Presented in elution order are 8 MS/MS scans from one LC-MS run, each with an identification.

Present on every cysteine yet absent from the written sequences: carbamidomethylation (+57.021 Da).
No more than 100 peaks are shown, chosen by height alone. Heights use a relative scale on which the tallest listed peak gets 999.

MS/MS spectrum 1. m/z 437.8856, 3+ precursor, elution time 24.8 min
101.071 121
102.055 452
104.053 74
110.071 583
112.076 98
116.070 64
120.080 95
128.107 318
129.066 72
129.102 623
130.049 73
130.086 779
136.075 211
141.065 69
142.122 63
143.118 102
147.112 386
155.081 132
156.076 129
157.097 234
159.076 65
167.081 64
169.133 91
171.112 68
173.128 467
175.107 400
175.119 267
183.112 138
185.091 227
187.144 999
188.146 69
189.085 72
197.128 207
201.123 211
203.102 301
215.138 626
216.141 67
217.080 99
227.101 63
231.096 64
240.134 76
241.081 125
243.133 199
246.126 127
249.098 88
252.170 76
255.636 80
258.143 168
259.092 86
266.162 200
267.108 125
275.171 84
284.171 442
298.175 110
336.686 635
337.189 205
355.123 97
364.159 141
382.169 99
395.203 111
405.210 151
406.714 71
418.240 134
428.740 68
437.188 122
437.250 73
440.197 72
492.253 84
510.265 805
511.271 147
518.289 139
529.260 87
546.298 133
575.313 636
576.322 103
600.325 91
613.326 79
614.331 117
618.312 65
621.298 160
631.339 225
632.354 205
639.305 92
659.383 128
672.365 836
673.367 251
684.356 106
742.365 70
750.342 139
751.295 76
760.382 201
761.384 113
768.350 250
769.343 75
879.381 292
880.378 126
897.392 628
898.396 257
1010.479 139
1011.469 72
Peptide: VTTIEEEPEHK
Confidence in the match: very strong, 99%
Competing matches: n/a
PTMs: none
Elemental formula: C56H90N14O22
Precursor error: -0.3 ppm
Backbone bonds with an ion: 8 of 10
Neutral mass: 1310.635 Da
Matched peaks: 147.112: y1, 284.171: y2, 510.265: y4, 255.636: y4++, 639.305: y5, 768.350: y6, 897.392: y7, 1010.479: y8, 201.123: b2, 129.102: y1-H2O, 130.086: y1-NH3, 266.162: y2-H2O, 395.203: y3-H2O, 492.253: y4-H2O, 621.298: y5-H2O, 750.342: y6-H2O, 879.381: y7-H2O, 440.197: y7-H2O++, 183.112: b2-H2O, 173.128: a2, 364.159: int PEH, 102.055: imm(E), 110.071: imm(H), 511.271: y4 isotope, 880.378: y7-H2O isotope, 898.396: y7 isotope

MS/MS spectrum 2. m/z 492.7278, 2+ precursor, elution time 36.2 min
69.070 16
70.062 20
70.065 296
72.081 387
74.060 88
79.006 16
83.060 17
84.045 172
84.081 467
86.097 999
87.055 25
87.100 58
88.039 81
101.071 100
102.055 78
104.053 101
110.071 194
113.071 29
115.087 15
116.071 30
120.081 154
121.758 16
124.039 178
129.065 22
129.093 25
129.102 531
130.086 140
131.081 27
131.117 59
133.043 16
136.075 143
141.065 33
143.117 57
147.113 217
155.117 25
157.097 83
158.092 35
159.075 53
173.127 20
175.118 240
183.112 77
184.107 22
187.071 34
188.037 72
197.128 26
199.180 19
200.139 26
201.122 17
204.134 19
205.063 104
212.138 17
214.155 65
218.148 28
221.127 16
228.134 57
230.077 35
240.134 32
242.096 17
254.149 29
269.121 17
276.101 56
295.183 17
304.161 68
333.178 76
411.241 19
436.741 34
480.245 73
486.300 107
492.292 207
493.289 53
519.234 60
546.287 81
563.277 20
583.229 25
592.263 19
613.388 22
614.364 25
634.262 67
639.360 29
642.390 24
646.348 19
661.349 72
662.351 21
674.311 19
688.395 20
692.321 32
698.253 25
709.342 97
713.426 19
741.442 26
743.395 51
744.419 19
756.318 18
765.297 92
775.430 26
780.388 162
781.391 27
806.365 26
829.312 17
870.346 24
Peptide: GM[+15.9949]AYLEER
Confidence in the match: very strong, 99%
Competing matches: n/a
PTMs: oxidation on M2
Elemental formula: C41H65N11O15S
Precursor error: +2.9 ppm
Backbone bonds with an ion: 5 of 7
Neutral mass: 983.441 Da
Matched peaks: 175.118: y1, 304.161: y2, 546.287: y4, 780.388: y6, 205.063: b2, 276.101: b3, 158.092: y1-NH3, 692.321: y5-NH3, 141.065: b2-CH4SO, 84.045: imm(E-H2O), 86.097: imm(L/I), 102.055: imm(E), 104.053: imm(M), 136.075: imm(Y), 87.100: imm(L/I) isotope, 781.391: y6 isotope

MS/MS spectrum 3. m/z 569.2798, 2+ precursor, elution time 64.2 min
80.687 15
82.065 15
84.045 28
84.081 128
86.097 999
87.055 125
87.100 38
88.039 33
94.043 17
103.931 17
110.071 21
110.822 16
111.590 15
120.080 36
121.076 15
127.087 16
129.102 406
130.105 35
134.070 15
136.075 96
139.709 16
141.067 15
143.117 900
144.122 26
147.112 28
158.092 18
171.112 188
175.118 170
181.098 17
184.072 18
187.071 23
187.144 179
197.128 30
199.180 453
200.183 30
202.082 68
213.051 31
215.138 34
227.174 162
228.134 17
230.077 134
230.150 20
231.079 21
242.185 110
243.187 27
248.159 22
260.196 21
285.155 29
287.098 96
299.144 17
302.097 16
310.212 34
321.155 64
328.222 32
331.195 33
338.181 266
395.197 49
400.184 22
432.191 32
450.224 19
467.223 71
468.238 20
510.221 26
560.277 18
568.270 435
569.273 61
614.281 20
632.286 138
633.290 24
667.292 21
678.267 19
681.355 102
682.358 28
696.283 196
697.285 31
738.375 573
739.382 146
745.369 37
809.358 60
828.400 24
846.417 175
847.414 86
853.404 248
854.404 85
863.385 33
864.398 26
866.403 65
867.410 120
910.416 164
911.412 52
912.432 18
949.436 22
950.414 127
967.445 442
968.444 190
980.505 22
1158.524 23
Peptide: GINDGLTEYR
Confidence in the match: very strong, 99%
Competing matches: n/a
PTMs: none
Elemental formula: C48H76N14O18
Precursor error: -1.0 ppm
Backbone bonds with an ion: 7 of 9
Neutral mass: 1136.545 Da
Matched peaks: 175.118: y1, 338.181: y2, 467.223: y3, 681.355: y5, 738.375: y6, 853.404: y7, 967.445: y8, 171.112: b2, 285.155: b3, 400.184: b4, 158.092: y1-NH3, 321.155: y2-NH3, 949.436: y8-H2O, 950.414: y8-NH3, 143.117: a2, 560.277: precursor-H2O++, 187.144: int LT-CO, 197.128: int LT-H2O, 202.082: int ND-CO, 215.138: int LT, 228.134: int IN, 230.077: int ND, 287.098: int NDG, 84.045: imm(E-H2O), 86.097: imm(L/I), 87.055: imm(N), 88.039: imm(D), 136.075: imm(Y), 87.100: imm(L/I) isotope, 144.122: a2 isotope, 231.079: int ND isotope, 682.358: y5 isotope, 739.382: y6 isotope, 854.404: y7 isotope, 968.444: y8 isotope
Likely co-fragmented peptide: LITLGEDM[+15.9949]TK [z=2] - 147.112: y1, 227.174: b2, 248.159: y2, 328.222: b3, 395.197: y3, 510.221: y4, 696.283: y6, 910.416: y8

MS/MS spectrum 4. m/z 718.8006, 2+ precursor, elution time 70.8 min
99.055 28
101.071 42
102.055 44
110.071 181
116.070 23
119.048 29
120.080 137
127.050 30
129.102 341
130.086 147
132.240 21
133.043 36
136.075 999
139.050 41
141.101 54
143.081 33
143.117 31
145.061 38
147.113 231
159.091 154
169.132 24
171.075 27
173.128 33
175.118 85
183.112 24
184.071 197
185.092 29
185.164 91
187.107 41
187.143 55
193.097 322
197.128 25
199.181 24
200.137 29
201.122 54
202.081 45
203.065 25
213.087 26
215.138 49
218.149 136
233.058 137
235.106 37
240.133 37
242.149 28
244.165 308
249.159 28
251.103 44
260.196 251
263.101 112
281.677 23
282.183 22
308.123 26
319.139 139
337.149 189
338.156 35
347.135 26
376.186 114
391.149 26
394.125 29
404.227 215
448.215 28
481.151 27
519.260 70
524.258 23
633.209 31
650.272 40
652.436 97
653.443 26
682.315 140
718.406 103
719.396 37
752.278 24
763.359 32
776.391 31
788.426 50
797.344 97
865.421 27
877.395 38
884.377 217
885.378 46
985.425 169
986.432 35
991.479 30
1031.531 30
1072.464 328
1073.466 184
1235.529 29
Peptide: GSGYSTSDYDWAK
Confidence in the match: very strong, 99%
Competing matches: n/a
PTMs: none
Elemental formula: C63H85N15O24
Precursor error: -1.8 ppm
Backbone bonds with an ion: 11 of 12
Neutral mass: 1435.587 Da
Matched peaks: 147.113: y1, 218.149: y2, 404.227: y3, 519.260: y4, 682.315: y5, 797.344: y6, 884.377: y7, 985.425: y8, 1072.464: y9, 1235.529: y10, 145.061: b2, 202.081: b3, 129.102: y1-H2O, 130.086: y1-NH3, 200.137: y2-H2O, 201.122: y2-NH3, 127.050: b2-H2O, 184.071: b3-H2O, 347.135: b4-H2O, 203.065: int SD, 251.103: int YS, 308.123: int SGY, 394.125: int DYD, 136.075: imm(Y), 159.091: imm(W), 885.378: y7 isotope, 986.432: y8 isotope, 1073.466: y9 isotope

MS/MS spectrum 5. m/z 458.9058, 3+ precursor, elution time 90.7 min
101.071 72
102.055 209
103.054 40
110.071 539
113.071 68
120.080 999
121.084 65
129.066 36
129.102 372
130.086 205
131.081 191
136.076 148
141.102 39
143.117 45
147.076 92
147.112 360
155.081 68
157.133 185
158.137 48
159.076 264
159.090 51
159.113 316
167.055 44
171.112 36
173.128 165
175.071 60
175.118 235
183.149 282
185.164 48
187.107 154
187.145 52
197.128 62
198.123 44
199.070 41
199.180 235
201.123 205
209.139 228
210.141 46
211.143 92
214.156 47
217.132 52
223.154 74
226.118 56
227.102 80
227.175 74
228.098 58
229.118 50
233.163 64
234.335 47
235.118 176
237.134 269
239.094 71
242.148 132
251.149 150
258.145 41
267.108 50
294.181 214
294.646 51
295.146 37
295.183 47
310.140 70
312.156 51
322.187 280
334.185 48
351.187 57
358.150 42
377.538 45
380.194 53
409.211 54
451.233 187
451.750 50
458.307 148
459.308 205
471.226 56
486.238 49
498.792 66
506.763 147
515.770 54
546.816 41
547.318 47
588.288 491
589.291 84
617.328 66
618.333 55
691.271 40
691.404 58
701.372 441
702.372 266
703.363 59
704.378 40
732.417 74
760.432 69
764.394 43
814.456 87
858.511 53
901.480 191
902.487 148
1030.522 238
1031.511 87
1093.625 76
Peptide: TGSVESILHEFR
Confidence in the match: very strong, 99%
Competing matches: n/a
PTMs: none
Elemental formula: C60H95N17O20
Precursor error: +1.2 ppm
Backbone bonds with an ion: 9 of 11
Neutral mass: 1373.696 Da
Matched peaks: 175.118: y1, 322.187: y2, 451.233: y3, 226.118: y3++, 588.288: y4, 294.646: y4++, 701.372: y5, 351.187: y5++, 814.456: y6, 901.480: y7, 1030.522: y8, 515.770: y8++, 159.076: b2, 506.763: y8-H2O++, 228.098: b3-H2O, 131.081: a2, 380.194: int LHE, 102.055: imm(E), 110.071: imm(H), 120.080: imm(F), 121.084: imm(F) isotope, 295.146: y4++ isotope, 589.291: y4 isotope, 702.372: y5 isotope, 902.487: y7 isotope

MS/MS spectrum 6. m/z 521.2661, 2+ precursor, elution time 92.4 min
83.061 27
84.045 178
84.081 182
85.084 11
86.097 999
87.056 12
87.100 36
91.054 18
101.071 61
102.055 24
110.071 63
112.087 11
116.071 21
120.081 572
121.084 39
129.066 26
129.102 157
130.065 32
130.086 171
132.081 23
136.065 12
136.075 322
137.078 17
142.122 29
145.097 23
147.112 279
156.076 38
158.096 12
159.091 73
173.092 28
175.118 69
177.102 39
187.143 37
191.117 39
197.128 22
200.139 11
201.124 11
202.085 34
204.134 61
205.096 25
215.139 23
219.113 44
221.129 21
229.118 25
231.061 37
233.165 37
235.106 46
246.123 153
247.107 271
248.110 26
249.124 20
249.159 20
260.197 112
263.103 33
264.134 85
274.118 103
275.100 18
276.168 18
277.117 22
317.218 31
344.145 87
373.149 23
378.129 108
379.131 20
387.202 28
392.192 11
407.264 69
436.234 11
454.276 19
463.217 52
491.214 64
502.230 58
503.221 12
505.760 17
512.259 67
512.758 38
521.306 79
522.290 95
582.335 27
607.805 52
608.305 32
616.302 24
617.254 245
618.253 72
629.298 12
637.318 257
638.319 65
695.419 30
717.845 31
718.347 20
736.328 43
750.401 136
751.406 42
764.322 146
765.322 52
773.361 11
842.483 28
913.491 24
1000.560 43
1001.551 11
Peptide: QYIDDFIK
Confidence in the match: very strong, 99%
Competing matches: n/a
PTMs: none
Elemental formula: C49H72N10O15
Precursor error: -0.2 ppm
Backbone bonds with an ion: 5 of 7
Neutral mass: 1040.518 Da
Matched peaks: 147.112: y1, 260.197: y2, 407.264: y3, 637.318: y5, 750.401: y6, 129.102: y1-H2O, 130.086: y1-NH3, 274.118: b2-H2O, 275.100: b2-NH3, 387.202: b3-H2O, 502.230: b4-H2O, 617.254: b5-H2O, 764.322: b6-H2O, 101.071: a1, 264.134: a2, 512.259: precursor-H2O++, 201.124: int ID-CO, 229.118: int ID, 231.061: int DD, 235.106: int DF-CO, 263.103: int DF, 344.145: int IDD, 378.129: int DDF, 491.214: int IDDF, 84.045: imm(Q-NH3), 84.081: imm(K-NH3), 86.097: imm(L/I), 120.081: imm(F), 136.075: imm(Y), 85.084: imm(K-NH3) isotope, 87.100: imm(L/I) isotope, 121.084: imm(F) isotope, 137.078: imm(Y) isotope, 379.131: int DDF isotope, 512.758: precursor-H2O++ isotope, 618.253: b5-H2O isotope, 638.319: y5 isotope, 751.406: y6 isotope, 765.322: b6-H2O isotope

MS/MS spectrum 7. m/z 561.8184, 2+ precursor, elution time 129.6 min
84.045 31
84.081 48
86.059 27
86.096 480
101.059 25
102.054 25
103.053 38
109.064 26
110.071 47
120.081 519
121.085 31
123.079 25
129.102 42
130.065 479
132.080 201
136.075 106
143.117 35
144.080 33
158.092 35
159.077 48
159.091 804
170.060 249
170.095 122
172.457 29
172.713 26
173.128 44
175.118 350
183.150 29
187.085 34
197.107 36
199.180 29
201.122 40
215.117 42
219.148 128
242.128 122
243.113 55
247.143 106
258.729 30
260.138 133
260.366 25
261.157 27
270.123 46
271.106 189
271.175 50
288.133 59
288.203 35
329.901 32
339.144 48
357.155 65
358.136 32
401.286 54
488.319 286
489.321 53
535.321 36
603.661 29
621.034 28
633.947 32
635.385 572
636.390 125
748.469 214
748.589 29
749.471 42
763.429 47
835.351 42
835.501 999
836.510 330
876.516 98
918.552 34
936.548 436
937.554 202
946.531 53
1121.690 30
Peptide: WTSLFSLLR
Confidence in the match: very strong, 99%
Competing matches: n/a
PTMs: none
Elemental formula: C54H83N13O13
Precursor error: -1.0 ppm
Backbone bonds with an ion: 8 of 8
Neutral mass: 1121.622 Da
Matched peaks: 175.118: y1, 288.203: y2, 401.286: y3, 488.319: y4, 635.385: y5, 748.469: y6, 835.501: y7, 936.548: y8, 288.133: b2, 158.092: y1-NH3, 271.175: y2-NH3, 270.123: b2-H2O, 357.155: b3-H2O, 260.138: a2, 173.128: int SL-CO, 201.122: int SL, 261.157: int LF, 86.096: imm(L/I), 120.081: imm(F), 159.091: imm(W), 121.085: imm(F) isotope, 489.321: y4 isotope, 636.390: y5 isotope, 749.471: y6 isotope, 836.510: y7 isotope, 937.554: y8 isotope

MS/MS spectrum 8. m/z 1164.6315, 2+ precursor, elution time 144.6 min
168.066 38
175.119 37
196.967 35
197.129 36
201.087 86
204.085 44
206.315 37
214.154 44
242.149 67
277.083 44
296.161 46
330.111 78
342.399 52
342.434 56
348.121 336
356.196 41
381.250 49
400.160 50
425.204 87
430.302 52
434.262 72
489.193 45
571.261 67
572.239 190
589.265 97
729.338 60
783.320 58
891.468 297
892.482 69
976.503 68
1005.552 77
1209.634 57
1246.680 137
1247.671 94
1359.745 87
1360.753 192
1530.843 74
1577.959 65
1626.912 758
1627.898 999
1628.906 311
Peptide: QIAEM[+15.9949]LPGILNQLGAESLSSLK
Confidence in the match: strong, 90%
Competing matches: n/a
PTMs: oxidation on M5
Elemental formula: C101H174N26O34S
Precursor error: +3.3 ppm
Backbone bonds with an ion: 7 of 21
Neutral mass: 2327.248 Da
Matched peaks: 434.262: y4, 891.468: y9, 1246.680: y12, 1359.745: y13, 1626.912: y16, 242.149: b2, 589.265: b5, 296.161: b3-NH3, 425.204: b4-NH3, 571.261: b5-H2O, 572.239: b5-NH3, 214.154: a2, 201.087: int AE, 277.083: int EM[+15.9949], 330.111: int AEM[+15.9949]-H2O, 348.121: int AEM[+15.9949], 381.250: int LPGI

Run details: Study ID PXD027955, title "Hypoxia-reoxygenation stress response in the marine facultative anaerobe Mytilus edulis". This sample is of Mytilus edulis origin. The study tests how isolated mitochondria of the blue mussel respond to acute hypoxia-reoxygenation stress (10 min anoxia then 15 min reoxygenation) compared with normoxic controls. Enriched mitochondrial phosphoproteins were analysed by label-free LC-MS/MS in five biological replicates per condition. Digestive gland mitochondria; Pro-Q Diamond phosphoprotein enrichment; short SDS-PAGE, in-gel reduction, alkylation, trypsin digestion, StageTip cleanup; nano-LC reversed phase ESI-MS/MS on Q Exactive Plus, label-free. Sample details: material: digestive gland mitochondria; extract: phosphoprotein enrichment; treatment: normoxic control. Proteolytic enzyme: trypsin.